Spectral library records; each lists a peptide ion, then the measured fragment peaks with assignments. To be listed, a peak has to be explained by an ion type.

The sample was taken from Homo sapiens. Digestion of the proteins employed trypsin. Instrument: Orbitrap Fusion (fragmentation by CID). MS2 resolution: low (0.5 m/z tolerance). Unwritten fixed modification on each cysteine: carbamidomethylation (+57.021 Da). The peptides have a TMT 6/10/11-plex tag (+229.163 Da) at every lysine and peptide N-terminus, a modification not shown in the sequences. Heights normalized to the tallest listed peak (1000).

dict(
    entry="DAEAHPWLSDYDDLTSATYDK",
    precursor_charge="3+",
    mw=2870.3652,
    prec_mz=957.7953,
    Mz=[376.44,491.44,519.07,545.48,575.70,616.45,619.16,654.48,655.52,676.73,725.42,753.39,754.40,755.39,756.46,757.75,826.45,827.57,873.35,913.41,914.46,920.55,929.72,971.27,980.30,1014.42,1023.79,1036.34,1060.09,1100.79,1127.43,1164.21,1182.32,1191.32,1242.43,1243.44,1249.05,1264.57,1357.62,1358.63,1520.83,1521.82,1722.89,1723.92],
    i=[245,122,173,203,273,272,70,246,70,417,177,767,238,491,156,92,263,85,1000,459,192,73,628,319,260,653,200,82,800,281,214,137,141,115,166,101,360,73,149,123,98,105,106,120],
    label=["y1","y2","b7^2","b3","b8^2","b4","b9^2","y3","y3 isotope","b10^2","a5","b5","b5 isotope","y4","y4 isotope","b11^2","y5","y5 isotope","b13^2","y6","y6 isotope","b14-H2O^2","b14^2","b15-H2O^2","b15^2","y7","b16^2","b7","y16^2","b18-H2O^2","y8","y18^2","b19-H2O^2","b19^2","y9","y9 isotope","b20^2","y20^2","y10","y10 isotope","y11","y11 isotope","y13","y13 isotope"]
)
Confidence: 0.99

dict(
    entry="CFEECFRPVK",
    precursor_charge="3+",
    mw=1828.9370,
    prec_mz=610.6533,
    Mz=[376.25,390.26,475.43,518.47,537.10,554.55,572.46,573.53,583.29,630.00,647.41,666.47,721.04,728.05,795.48,955.40],
    i=[654,97,467,603,387,87,870,198,1000,568,122,376,320,214,374,169],
    label=["y1","b1","y2","y6^2","b2","y3-H2O","y3","y3 isotope","y7^2","b7^2","y8^2","b3","y9^2","b9^2","b4","b5"]
)
Confidence: 0.99

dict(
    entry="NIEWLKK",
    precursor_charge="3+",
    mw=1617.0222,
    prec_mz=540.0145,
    Mz=[376.25,457.37,516.76,534.39,581.45,586.24,587.39,622.15,637.94],
    i=[523,119,518,672,349,250,113,1000,269],
    label=["y1","b2","y4^2","precursor-H2O^3","y5^2","b3","b3 isotope","b6^2","y6^2"]
)
Confidence: 0.99

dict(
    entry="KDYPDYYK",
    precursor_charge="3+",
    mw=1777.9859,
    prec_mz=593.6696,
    Mz=[294.38,351.92,376.31,377.27,433.47,457.71,481.89,621.04,702.44,817.31,865.44,914.33],
    i=[24,1000,82,17,236,20,47,86,438,42,27,133],
    label=["b1^2","b2^2 or y3^2","y1","y1 isotope","b3^2","y5^2","b4^2","b6^2","y3 or b2","y4","b3","y5"]
)
Confidence: 0.99

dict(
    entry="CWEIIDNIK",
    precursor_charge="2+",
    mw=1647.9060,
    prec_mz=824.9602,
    Mz=[376.35,390.28,489.44,576.25,603.38,705.34,718.38,790.35,813.42,816.08,831.52,944.54,1046.49],
    i=[408,137,112,128,779,599,237,208,163,409,163,312,1000],
    label=["y1","b1","y2","b2","y3","b3","y4","a4","y5-H2O","precursor-H2O^2","y5","y6","b6"]
)
Confidence: 0.99